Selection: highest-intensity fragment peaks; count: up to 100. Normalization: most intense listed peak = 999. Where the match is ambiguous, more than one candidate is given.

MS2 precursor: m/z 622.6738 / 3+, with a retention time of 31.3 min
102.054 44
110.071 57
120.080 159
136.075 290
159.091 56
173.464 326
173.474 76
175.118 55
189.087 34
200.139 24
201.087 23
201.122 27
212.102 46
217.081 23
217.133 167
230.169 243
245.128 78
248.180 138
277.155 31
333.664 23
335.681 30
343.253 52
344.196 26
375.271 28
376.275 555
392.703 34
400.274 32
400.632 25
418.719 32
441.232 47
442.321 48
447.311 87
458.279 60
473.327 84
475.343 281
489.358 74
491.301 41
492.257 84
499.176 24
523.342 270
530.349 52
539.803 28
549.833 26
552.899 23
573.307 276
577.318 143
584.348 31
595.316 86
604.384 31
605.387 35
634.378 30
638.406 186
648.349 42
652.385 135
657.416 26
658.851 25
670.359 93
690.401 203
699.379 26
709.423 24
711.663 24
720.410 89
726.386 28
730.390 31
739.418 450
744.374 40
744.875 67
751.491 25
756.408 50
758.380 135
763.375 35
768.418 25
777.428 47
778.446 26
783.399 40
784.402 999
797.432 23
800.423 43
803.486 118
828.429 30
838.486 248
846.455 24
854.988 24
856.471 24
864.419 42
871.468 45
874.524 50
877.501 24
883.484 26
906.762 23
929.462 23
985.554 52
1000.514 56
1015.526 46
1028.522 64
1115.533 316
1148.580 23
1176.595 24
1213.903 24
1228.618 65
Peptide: (tmt)-LDDPNPFVSEFK(tmt)
How sure: near certain
Modifications: a TMT 6/10/11-plex tag on the N-terminus and a TMT 6/10/11-plex tag on K12
Formula: C81[13C]8H134N16[15N]2O25
Calculated monoisotopic mass: 1864.9977 Da
Bonds covered: 11 of 11
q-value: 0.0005
Taxon: Chaetomium thermophilum
Measured neutral mass: 1865.000 Da
Residues the ladder does not order: none
Ions assigned: 784.402 = b5, 376.275 = y1, 739.418 = y4, 573.307 = b3, 523.342 = y2, 838.486 = y5, 230.169 = intact tag, 120.080 = immonium F, 652.385 = y3, 670.359 = b4, 1028.522 = b7, 458.279 = b2, 343.253 = b1, 985.554 = y6, 756.408 = a5, 102.054 = immonium E, 634.378 = y3-H2O, 344.196 = internal-PFV

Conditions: Organism(s): Thermochaetoides thermophila. The digestion used trypsin. Instrument: Q Exactive Plus (fragmentation by HCD).